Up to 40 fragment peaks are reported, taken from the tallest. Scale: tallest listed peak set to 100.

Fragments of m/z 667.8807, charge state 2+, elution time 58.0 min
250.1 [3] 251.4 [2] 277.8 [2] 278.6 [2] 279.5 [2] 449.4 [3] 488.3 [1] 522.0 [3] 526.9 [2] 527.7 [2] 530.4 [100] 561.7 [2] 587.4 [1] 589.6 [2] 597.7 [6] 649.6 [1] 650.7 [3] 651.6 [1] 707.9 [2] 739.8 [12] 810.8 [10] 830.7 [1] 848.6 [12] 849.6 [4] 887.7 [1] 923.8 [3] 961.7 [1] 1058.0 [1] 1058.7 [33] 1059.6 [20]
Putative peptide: YLPIWTLGLMK
P(correct): 99%
PTMs: none; Elemental formula: C66H103N13O14S; Theoretical neutral mass: 1333.7468 Da; Intensity explained: 30%; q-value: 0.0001; Protein match: COP-II coat subunit (CHLRE_02g091150v5, A0A2K3E191); Protein's organism: Chlamydomonas reinhardtii; Measured neutral mass: 1333.747 Da; Order not shown by the fragments: Y1-L2, P3-I4, W5-L7, G8-K11
Ions assigned: 848.6 y7 | 849.6 y7 13C | 887.7 b7 | 1058.7 y9 | 1059.6 y9 13C

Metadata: The origin of the sample is Chlamydomonas reinhardtii. Experimental condition: run type: fraction series; material: whole cells; fraction: 50. Cleavage enzyme: trypsin. Fragmentation type: CID. Fragment m/z values are accurate only to about 0.5.